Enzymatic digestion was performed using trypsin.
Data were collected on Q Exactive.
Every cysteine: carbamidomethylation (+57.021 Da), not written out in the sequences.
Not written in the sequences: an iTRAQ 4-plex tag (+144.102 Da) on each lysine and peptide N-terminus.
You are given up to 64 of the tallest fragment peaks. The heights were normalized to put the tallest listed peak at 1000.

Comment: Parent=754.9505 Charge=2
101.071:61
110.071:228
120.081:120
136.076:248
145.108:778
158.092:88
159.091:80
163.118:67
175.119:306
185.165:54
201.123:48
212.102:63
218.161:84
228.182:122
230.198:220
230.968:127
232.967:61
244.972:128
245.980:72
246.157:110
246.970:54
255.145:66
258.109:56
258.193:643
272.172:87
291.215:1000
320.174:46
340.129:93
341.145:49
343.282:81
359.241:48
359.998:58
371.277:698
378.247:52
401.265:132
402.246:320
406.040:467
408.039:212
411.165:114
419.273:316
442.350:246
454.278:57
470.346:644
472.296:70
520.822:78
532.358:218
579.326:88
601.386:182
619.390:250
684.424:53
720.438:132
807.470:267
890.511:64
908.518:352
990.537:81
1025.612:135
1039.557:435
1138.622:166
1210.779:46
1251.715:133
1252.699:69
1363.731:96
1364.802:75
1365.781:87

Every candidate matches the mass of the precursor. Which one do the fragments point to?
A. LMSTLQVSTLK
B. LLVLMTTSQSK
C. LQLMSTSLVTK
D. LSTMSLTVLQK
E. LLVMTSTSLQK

Answer E: LLVMTSTSLQK.

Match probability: 0.99
Fragment ions: 101.071: Imm-Q, 145.108: cleaved tag, 201.123: internal SL, 230.198: a1, 258.193: b1, 291.215: y1, 343.282: a2, 371.277: b2, 401.265: y2-H2O, 402.246: y2-NH3, 419.273: y2, 442.350: a3, 470.346: b3, 532.358: y3, 601.386: b4, 619.390: y4, 684.424: b5-H2O, 720.438: y5, 807.470: y6, 890.511: b7, 908.518: y7, 1039.557: y8, 1138.622: y9, 1251.715: y10